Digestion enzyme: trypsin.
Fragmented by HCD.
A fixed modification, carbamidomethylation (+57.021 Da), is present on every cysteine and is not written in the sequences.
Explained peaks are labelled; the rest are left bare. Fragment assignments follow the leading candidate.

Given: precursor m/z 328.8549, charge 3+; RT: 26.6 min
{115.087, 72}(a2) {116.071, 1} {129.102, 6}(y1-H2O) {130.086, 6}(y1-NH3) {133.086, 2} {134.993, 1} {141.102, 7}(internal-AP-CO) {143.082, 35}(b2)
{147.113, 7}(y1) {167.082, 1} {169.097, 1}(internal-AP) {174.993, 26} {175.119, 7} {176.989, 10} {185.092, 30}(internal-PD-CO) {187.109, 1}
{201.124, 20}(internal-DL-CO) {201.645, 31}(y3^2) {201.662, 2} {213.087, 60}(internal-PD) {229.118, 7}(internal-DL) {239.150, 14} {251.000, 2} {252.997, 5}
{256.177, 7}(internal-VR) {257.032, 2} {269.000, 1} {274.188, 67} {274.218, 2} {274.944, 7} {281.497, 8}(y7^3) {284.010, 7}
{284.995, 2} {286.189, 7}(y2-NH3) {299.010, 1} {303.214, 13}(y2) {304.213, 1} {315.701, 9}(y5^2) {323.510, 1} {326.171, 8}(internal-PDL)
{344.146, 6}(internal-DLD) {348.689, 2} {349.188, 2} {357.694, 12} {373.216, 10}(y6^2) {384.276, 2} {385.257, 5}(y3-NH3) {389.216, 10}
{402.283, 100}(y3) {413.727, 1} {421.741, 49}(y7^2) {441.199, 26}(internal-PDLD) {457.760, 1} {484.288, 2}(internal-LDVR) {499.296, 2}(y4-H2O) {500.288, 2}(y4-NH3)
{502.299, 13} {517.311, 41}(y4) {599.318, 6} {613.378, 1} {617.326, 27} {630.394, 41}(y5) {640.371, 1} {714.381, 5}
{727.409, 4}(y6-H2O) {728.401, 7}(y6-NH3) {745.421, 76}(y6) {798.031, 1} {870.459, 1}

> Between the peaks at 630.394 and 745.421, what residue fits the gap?
The spacing of 115.027 matches aspartate (D), whose residue mass is 115.027.

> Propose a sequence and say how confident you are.
AAPDLDVRK
Confidence: 99%
Next best: none